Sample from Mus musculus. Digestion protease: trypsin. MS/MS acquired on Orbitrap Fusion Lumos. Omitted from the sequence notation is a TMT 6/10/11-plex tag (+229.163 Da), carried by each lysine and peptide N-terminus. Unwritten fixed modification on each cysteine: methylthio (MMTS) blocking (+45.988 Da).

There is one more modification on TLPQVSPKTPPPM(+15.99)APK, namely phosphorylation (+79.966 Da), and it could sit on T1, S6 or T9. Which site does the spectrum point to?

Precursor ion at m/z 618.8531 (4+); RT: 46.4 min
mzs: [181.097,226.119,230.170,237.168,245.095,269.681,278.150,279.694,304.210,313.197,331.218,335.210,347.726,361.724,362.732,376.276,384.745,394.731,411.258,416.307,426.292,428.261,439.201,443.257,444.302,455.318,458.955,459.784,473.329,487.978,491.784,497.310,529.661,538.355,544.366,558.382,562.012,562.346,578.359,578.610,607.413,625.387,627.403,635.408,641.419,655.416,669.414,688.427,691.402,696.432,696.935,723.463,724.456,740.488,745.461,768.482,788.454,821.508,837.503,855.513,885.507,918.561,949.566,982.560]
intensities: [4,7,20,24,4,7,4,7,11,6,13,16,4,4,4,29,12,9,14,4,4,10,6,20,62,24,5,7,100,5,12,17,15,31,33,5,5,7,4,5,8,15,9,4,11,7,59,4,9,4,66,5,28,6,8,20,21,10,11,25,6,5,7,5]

For b8++ at 655.416 and b6 at 855.513, T9 gives a match and placement on S6 gives none. There is a fit between b2 at 444.302, b4 at 669.414 and b6 at 855.513 and T9, and none between b2 at 444.302, b4 at 669.414 and b6 at 855.513 and T1. The site is T9, and the peptide is written TLPQVSPKT(+79.97)PPPM(+15.99)APK.

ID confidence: 99%
Fragment ions:
ion	m/z
y1	376.276
y2	473.329
y2++	237.168
y3	544.366
y4	691.402
y5	788.454
y5++	394.731
y6	885.507
y6++	443.257
y7	982.560
y7++	491.784
b1	331.218
b2	444.302
b4	669.414
b5	768.482
b6	855.513
b8++	655.416
y2-H2O	455.318
y4-CH4SO	627.403
y5-CH4SO	724.456
y5-CH4SO++	362.732
y6-CH4SO	821.508
y6-CH4SO++	411.258
y7-CH4SO	918.561
y7-CH4SO++	459.784
b2-H2O	426.292
b6-H2O	837.503
b9-H3PO4++	696.935
b10-H3PO4++	745.461
a2	416.307
a4	641.419
a5	740.488
int(PQ)	226.119
int(PM(+15.99))	245.095
int(PPPM(+15.99))	439.201
cleaved tag	230.170